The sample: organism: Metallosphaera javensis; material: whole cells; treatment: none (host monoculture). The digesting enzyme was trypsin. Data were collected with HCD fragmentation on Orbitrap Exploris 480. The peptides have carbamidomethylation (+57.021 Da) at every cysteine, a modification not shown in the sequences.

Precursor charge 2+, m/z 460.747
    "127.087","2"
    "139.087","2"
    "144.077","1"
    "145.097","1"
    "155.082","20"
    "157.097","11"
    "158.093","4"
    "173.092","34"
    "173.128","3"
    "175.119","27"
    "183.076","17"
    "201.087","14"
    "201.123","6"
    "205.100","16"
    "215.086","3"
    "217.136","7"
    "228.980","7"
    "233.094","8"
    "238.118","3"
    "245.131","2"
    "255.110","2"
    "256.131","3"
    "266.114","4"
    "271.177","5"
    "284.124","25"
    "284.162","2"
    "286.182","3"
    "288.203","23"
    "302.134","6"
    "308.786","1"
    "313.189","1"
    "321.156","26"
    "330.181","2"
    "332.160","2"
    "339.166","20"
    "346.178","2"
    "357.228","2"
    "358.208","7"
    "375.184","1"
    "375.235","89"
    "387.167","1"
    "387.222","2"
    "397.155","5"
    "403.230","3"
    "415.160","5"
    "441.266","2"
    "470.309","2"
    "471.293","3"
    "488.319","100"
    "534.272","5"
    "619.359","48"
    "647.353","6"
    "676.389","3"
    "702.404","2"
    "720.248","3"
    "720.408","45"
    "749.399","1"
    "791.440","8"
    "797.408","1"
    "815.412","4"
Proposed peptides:
- EATMISLR 0.99
Chemical formula: C38H69N11O13S
Cleavages seen: 7 of 7
Stretches of unproven order: none
Explained peaks: y1-NH3 158.093 | a2 173.092 | int. IS-CO 173.128 | y1 175.119 | b2-H2O 183.076 | b2 201.087 | int. IS 201.123 | int. TM-CO 205.100 | int. TM-H2O 215.086 | int. MI-CO 217.136 | int. TM 233.094 | int. MI 245.131 | y2-NH3 271.177 | b3-H2O 284.124 | y2 288.203 | b3 302.134 | int. TMI 346.178 | y3-H2O 357.228 | y3-NH3 358.208 | y3 375.235 | y7-H2O++ 387.222 | b4-H2O 415.160 | y4-H2O 470.309 | y4-NH3 471.293 | y4 488.319 | y5 619.359 | y6 720.408 | y7 791.440